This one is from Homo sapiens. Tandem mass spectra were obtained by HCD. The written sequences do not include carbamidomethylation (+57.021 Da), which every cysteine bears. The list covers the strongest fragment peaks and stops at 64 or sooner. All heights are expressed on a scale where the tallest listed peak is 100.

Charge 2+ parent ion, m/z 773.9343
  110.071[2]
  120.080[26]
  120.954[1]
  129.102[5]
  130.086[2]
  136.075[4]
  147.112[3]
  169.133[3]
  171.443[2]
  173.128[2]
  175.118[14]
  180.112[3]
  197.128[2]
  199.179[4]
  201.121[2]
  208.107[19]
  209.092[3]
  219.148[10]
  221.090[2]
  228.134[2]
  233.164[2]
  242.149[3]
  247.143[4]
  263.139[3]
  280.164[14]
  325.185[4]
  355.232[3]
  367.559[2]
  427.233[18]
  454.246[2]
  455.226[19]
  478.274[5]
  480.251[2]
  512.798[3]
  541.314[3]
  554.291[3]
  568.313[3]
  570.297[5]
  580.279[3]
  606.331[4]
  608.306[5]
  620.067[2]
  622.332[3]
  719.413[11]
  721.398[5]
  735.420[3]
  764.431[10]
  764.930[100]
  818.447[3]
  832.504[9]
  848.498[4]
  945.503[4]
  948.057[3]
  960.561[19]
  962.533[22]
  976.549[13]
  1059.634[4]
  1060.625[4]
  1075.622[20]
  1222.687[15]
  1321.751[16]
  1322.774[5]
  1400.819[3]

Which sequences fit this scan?
QPVFIQLLQSAFR [99%]

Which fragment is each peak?
120.080: immonium F
169.133: int. PV-CO
175.118: y1+
197.128: int. PV
208.107: b2-H2O+
209.092: b2-NH3+
219.148: int. VF-CO
242.149: int. IQ
247.143: int. VF
325.185: b3+
355.232: int. IQL
454.246: b4-H2O+
455.226: b4-NH3+
480.251: y4+
568.313: b5-NH3+
608.306: y5+
721.398: y6+
764.930: precursor-H2O++
945.503: y8-NH3+
962.533: y8+
1075.622: y9+
1222.687: y10+
1321.751: y11+
1400.819: y12-H2O+

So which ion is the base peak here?
m/z 764.930 is precursor-H2O++: the whole peptide after loss of water.